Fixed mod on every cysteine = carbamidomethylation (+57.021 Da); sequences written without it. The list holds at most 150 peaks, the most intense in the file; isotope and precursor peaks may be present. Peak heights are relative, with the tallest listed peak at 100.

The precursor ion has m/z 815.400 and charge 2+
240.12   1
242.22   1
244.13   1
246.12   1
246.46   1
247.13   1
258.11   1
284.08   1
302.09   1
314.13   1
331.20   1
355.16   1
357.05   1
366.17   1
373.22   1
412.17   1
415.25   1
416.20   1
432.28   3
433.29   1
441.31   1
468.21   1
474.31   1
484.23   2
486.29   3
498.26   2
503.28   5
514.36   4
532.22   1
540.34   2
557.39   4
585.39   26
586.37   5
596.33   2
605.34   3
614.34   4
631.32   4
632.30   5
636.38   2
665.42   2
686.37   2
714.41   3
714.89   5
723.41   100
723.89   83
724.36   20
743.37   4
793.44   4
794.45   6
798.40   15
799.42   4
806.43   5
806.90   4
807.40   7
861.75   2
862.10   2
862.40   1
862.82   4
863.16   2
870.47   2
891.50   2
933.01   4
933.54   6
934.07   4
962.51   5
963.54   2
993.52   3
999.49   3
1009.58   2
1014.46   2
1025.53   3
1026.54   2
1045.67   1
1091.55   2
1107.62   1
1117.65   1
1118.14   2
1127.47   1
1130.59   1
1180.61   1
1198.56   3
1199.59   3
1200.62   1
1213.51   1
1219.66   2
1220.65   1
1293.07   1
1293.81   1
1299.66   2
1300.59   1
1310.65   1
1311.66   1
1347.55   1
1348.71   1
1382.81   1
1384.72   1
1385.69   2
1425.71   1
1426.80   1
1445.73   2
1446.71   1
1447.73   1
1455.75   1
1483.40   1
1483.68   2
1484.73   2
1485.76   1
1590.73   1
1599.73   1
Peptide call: AIPEQEAMEQAWVK
Est. probability: 99%
Chemical formula: C72H112N18O23S
Theoretical neutral mass: 1628.7868 Da
Matched intensity: 33%
Backbone bonds with an ion: 5 of 13
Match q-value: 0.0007
Neutral mass: 1628.785 Da
Annotated peaks: 432.28 y_3, 433.29 y_3 isotope, 486.29 y_4-NH3, 503.28 y_4, 614.34 y_5-NH3, 631.32 y_5, 723.41 y_12++, 743.37 y_6-NH3, 806.43 p-H2O++, 962.51 y_8, 963.54 y_8 isotope, 999.49 b_9, 1198.56 b_11, 1199.59 b_11 isotope, 1445.73 y_12, 1446.71 y_12 isotope

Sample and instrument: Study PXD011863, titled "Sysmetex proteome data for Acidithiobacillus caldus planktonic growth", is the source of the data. Source organism: Acidithiobacillus caldus. Conditions of this sample: material: planktonic cells. Peptides were generated by digestion with trypsin. Note that the instrument was LTQ Orbitrap Elite. MS2 resolution: low (0.5 m/z tolerance).